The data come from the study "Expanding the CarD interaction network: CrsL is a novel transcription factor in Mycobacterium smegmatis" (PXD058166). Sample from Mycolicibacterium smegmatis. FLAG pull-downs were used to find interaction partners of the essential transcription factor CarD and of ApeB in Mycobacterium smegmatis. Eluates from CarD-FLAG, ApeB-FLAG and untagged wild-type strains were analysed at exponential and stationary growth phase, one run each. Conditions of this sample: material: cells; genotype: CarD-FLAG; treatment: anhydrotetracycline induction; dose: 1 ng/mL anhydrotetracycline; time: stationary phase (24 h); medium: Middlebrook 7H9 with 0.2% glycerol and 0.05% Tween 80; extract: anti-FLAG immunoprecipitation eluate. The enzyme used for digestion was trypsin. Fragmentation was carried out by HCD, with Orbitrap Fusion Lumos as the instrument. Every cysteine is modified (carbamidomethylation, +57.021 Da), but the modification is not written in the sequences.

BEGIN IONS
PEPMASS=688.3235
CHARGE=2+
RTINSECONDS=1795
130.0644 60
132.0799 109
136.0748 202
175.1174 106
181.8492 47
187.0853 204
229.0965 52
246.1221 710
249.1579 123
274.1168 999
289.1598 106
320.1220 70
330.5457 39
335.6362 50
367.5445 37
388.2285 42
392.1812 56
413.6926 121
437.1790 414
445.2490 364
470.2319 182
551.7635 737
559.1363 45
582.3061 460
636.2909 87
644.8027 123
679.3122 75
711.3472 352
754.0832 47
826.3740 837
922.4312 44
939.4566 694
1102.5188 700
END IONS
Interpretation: SWYLDEHGVNR
Confidence in the match: 0.99
Elemental formula: C61H86N18O19; Intensity explained: 89%; Bond coverage: 10 of 10; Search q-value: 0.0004; Order not shown by the fragments: none
Fragment matches:
136.07,imm(Y)
175.12,y1
246.12,a2
274.12,b2
289.16,y2
388.23,y3
392.18,YLD internal
413.69,y7²⁺
437.18,b3
445.25,y4
470.23,y8²⁺
551.76,y9²⁺
582.31,y5
636.29,y10-NH3²⁺
644.80,y10²⁺
679.31,precursor-H2O²⁺
711.35,y6
826.37,y7
922.43,y8-NH3
939.46,y8
1102.52,y9